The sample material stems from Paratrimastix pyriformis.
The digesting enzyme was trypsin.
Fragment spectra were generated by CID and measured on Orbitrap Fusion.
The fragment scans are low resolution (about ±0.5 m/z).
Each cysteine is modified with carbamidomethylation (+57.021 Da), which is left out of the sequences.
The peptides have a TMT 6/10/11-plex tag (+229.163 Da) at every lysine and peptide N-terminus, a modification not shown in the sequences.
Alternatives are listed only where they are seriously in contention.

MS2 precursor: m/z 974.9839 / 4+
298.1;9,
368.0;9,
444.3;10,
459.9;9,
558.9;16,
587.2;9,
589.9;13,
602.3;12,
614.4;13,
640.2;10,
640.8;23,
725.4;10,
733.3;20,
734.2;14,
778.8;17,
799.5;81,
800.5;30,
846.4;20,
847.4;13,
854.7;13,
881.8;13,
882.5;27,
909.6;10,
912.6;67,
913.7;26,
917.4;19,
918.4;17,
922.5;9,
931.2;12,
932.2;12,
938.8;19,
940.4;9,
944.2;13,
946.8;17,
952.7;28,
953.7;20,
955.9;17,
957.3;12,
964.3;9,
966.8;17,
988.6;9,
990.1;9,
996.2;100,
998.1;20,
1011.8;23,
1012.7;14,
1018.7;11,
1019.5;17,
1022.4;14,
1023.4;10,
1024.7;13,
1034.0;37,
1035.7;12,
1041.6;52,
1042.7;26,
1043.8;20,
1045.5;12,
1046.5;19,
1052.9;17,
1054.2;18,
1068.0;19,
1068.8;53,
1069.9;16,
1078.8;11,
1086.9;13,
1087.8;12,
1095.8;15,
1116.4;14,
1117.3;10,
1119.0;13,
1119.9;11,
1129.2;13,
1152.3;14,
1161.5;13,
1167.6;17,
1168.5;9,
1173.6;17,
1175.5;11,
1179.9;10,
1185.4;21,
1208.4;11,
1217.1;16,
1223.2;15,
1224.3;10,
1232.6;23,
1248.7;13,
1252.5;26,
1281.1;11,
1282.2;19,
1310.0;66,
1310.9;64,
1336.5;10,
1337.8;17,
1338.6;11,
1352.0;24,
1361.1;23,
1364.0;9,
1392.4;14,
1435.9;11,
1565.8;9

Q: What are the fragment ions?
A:
  444.3 y4
  589.9 y11^2
  602.3 b3
  614.4 y6
  733.3 b4
  799.5 y8
  800.5 y8 13C
  846.4 b5
  847.4 b5 13C
  912.6 y9
  913.7 y9 13C
  917.4 b6
  996.2 b24^3
  1018.7 y19^2
  1041.6 y10
  1042.7 y10 13C
  1045.5 b7
  1068.0 b16^2
  1116.4 b17^2 or b8
  1173.6 b9
  1281.1 y23^2
  1310.0 b21^2

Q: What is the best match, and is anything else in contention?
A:
1) WGEMLAQAGYVECHCLPSLADTHEIGQAVVVAR [0.99]

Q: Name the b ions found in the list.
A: b3, b4, b5, b6, b7, b9, b16, b21 and b24.

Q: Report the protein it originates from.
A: Narbonolide/10-deoxymethynolide synthase PikA1 (PAPYR_8948, A0ABQ8U9J5), residues 4449 to 4481.

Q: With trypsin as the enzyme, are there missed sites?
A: Missed cleavages: none.